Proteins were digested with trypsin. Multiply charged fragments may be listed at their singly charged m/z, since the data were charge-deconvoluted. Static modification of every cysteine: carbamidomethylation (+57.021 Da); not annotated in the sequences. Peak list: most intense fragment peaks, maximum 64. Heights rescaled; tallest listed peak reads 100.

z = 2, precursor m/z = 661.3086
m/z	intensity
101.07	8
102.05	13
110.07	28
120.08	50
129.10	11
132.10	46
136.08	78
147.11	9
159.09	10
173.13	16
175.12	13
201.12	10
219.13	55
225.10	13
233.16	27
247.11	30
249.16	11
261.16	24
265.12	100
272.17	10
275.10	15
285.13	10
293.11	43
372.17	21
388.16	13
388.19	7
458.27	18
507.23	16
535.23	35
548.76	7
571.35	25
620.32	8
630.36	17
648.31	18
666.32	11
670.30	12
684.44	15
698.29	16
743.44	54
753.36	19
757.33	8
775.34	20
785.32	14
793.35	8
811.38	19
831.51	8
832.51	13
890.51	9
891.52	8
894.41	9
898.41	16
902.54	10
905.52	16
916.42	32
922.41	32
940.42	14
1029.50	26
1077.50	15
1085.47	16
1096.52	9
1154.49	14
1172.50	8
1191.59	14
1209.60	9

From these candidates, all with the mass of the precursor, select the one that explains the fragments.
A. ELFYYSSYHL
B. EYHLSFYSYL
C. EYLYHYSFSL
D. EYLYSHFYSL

Candidate D.

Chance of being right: 99%
Fragment annotation: 265.12: a2, 136.08: Y immonium, 219.13: y2, 120.08: F immonium, 132.10: y1, 293.11: b2, 535.23: internal-YSHF, 916.42: y7, 922.41: b7-H2O, 110.07: H immonium, 1029.50: y8, 372.17: internal-SHF, 775.34: b6-H2O, 753.36: y6, 648.31: y5-H2O, 1085.47: b8-H2O, 898.41: y7-H2O, 275.10: b2-H2O, 940.42: b7, 225.10: internal-SH, 102.05: a1, 388.16: internal-YSH, 666.32: y5, 285.13: internal-HF, 201.12: y2-H2O, 793.35: b6, 1172.50: b9-H2O, 388.19: b3-H2O